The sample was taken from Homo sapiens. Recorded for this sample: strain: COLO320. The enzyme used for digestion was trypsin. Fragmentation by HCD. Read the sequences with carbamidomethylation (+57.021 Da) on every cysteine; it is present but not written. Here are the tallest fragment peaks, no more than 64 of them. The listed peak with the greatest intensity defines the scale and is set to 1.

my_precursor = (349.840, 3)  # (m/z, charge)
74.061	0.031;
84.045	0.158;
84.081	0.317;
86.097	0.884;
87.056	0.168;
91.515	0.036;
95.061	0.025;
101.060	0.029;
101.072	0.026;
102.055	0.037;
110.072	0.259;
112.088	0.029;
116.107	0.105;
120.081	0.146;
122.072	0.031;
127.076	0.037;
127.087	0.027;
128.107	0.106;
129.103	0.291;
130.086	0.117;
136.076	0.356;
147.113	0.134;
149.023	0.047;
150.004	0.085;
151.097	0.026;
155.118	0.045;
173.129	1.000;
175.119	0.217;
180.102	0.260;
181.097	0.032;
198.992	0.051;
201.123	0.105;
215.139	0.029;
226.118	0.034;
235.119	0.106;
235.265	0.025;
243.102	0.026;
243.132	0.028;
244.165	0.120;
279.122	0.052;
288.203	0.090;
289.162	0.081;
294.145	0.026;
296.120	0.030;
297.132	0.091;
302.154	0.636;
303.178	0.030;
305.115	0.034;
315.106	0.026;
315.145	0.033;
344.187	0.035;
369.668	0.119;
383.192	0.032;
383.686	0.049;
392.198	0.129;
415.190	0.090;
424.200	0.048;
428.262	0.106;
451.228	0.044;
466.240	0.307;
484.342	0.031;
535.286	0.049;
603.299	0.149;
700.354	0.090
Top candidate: SLM[Oxidation]PHYQR
Confidence in the match: 0.99
Close rivals: n/a
PTMs: oxidation on M3; Chemical formula: C45H70N14O13S; Cleavages seen: 6 of 7; Organism: Homo sapiens; Stretches of unproven order: S1-L2
Matched peaks: 84.045 Imm-Q-NH3; 86.097 Imm-L/I; 101.072 Imm-Q; 110.072 Imm-H; 112.088 Imm-R-NH3; 136.076 Imm-Y; 173.129 a2; 175.119 y1; 201.123 b2; 235.119 internal-PH; 302.154 y4^2+; 303.178 y2; 392.198 y6-CH4SO^2+; 424.200 y6^2+; 466.240 y3; 603.299 y4; 700.354 y5